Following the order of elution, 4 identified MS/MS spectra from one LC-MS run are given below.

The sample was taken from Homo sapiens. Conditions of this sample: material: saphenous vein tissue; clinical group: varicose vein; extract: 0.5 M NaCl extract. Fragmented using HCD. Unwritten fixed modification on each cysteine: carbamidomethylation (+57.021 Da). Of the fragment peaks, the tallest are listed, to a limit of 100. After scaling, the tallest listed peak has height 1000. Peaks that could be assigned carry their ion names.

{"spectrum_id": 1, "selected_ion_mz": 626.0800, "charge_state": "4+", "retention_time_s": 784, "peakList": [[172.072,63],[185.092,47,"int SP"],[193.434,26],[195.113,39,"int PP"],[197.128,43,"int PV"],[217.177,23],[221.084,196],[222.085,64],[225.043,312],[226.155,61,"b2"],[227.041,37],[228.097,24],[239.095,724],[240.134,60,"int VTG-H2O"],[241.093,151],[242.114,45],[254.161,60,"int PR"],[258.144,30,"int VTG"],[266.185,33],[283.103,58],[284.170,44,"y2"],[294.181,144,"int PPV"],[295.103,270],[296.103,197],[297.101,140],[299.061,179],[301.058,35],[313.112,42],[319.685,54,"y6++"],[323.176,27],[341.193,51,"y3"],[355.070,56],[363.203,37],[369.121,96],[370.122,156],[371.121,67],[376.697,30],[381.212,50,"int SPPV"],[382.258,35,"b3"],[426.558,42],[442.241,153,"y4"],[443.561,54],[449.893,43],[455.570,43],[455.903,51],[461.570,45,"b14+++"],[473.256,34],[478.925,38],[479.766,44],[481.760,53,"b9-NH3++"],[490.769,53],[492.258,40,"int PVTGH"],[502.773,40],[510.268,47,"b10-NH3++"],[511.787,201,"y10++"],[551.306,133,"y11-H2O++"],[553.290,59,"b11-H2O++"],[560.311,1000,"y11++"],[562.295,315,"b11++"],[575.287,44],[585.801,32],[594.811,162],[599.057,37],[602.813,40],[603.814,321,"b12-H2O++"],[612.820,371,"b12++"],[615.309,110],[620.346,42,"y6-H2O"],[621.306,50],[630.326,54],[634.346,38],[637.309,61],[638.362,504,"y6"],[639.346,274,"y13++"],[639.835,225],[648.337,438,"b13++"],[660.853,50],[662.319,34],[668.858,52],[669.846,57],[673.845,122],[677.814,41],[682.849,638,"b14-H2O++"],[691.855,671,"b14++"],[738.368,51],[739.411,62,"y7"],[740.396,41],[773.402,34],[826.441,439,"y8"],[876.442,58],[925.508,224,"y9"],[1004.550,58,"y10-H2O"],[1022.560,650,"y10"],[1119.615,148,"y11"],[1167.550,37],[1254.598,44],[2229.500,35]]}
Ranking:
1. KPRPPQSSTGSTASPPVSTPVTGHK | very likely, 90%
Modifications: none | Formula: C107H177N33O36 | Calculated monoisotopic mass: 2500.3034 Da | Species: Homo sapiens

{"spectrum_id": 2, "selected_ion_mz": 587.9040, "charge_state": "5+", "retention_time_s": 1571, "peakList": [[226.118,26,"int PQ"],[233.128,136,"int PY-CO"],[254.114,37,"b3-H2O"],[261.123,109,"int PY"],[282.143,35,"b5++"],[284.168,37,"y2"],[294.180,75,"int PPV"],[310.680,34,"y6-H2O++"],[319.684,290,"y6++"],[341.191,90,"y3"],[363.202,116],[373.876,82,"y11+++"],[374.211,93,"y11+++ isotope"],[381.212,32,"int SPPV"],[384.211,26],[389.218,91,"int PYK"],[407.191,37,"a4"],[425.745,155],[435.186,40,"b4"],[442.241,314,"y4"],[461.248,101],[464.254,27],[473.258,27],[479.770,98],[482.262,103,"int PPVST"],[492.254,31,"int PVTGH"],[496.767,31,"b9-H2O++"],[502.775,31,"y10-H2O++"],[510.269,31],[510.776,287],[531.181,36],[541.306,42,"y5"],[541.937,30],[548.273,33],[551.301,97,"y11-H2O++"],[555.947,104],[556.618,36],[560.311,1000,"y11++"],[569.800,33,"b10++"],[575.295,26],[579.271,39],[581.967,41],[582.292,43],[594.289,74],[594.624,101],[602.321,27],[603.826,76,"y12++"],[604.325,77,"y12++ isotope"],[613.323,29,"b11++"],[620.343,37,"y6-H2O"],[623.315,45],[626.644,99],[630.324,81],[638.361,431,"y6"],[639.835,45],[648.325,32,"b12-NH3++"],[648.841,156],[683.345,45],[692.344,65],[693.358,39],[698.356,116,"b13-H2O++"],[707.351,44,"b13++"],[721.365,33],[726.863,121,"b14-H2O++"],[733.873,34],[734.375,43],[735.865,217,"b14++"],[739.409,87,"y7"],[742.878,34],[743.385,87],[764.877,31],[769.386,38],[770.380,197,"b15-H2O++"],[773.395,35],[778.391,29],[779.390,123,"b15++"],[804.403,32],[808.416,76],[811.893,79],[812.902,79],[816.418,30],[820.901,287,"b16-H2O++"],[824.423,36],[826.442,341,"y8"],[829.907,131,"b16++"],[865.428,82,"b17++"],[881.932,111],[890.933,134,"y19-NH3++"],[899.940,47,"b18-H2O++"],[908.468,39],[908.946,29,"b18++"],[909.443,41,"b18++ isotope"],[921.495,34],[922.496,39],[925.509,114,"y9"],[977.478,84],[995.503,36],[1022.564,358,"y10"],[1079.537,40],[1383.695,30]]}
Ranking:
1. SSPYKPRPPQSSTGSTASPPVSTPVTGHK | near certain, 99%
Modifications: none | Formula: C127H203N37O43 | Calculated monoisotopic mass: 2934.4835 Da | Species: Homo sapiens

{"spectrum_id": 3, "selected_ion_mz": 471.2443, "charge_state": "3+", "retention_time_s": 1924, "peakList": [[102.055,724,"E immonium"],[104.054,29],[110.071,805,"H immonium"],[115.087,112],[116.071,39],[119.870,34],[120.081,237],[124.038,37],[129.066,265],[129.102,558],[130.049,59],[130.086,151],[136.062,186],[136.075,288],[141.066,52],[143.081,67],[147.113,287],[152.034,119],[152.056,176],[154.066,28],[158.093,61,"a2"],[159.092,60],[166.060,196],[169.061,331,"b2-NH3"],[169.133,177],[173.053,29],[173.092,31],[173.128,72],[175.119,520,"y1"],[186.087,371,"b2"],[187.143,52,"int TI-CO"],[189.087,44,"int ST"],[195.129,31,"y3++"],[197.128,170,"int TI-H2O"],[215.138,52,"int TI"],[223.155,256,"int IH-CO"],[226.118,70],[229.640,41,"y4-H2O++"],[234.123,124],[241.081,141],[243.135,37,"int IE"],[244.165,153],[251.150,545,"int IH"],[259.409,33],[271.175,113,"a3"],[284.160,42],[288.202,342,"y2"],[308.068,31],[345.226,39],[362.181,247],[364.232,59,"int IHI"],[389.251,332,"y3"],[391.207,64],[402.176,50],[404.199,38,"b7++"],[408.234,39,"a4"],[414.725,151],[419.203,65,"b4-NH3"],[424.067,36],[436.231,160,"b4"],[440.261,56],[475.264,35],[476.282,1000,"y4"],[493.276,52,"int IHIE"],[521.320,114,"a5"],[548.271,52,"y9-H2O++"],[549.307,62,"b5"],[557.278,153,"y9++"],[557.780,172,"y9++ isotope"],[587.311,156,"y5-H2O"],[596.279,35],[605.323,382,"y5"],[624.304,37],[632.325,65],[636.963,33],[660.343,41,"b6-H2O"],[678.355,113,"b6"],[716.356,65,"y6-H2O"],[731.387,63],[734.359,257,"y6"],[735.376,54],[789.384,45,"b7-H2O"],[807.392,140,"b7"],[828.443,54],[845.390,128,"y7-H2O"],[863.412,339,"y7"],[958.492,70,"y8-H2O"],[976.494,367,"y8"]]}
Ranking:
1. GQIHIEEESTIR | near certain, 99%
Modifications: none | Formula: C59H98N18O22 | Calculated monoisotopic mass: 1410.7103 Da | Species: Homo sapiens

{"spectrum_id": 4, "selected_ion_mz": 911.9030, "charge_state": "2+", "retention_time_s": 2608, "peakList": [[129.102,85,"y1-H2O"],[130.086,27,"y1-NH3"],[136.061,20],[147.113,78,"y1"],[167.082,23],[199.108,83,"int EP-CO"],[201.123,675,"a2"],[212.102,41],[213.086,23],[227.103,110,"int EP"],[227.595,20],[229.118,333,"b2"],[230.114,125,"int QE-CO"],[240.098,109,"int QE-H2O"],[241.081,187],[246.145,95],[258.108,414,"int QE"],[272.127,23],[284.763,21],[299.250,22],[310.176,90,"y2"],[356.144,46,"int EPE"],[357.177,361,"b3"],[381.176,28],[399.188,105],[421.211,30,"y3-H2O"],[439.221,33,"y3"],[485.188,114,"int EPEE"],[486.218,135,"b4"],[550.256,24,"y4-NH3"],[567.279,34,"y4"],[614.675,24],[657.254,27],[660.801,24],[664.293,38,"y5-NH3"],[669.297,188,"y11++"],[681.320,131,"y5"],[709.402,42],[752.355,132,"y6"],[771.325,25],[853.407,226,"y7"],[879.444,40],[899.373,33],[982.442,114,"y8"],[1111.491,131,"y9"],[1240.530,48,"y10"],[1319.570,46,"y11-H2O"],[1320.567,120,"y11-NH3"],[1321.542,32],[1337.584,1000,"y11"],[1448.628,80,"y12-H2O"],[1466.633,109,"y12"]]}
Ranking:
1. N(+0.98)IQEPEEETANQEYK | near certain, 99%
Modifications: deamidation on N1 | Formula: C76H115N19O33 | Calculated monoisotopic mass: 1821.7905 Da | Species: Homo sapiens